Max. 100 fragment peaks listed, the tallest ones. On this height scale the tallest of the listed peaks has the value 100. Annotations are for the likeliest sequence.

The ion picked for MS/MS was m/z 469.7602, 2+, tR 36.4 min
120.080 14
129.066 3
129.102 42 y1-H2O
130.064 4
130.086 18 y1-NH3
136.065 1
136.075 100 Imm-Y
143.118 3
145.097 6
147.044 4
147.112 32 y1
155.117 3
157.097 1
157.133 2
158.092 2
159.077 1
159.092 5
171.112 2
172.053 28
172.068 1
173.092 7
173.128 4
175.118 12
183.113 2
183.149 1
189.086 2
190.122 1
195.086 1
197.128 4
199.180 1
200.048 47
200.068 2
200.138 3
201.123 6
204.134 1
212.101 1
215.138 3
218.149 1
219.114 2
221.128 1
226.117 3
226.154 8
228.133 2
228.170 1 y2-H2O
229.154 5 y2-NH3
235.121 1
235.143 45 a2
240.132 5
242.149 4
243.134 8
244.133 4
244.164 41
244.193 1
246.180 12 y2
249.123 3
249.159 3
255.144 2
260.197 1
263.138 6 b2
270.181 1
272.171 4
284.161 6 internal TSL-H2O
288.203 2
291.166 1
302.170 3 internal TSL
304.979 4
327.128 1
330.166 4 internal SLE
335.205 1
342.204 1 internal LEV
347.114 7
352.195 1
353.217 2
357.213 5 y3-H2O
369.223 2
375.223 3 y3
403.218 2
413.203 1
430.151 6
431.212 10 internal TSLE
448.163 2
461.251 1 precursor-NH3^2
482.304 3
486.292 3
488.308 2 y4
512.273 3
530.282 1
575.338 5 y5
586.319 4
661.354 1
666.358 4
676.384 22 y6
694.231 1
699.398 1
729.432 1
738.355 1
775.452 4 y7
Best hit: YVTSLEVK
Assignment confidence: very high, 99%
Other contenders: none found
Mods: none
Calculated mass: 937.5120 Da
Bonds covered: 7 of 7
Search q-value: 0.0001
Protein match: Testis-specific Y-encoded-like protein 1 (Tspyl1, O88852)
Location: 245-252
Protein's organism: Mus musculus
Neutral mass: 937.506 Da

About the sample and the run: Material from Mus musculus was analysed. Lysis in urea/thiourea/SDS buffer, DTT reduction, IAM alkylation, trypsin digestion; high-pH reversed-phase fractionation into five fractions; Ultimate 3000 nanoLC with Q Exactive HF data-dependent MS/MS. The sample: material: male germ cells; fraction: fraction 2. Digestion enzyme: trypsin. Mass spectrometer: Q Exactive HF. Fragmentation method: HCD.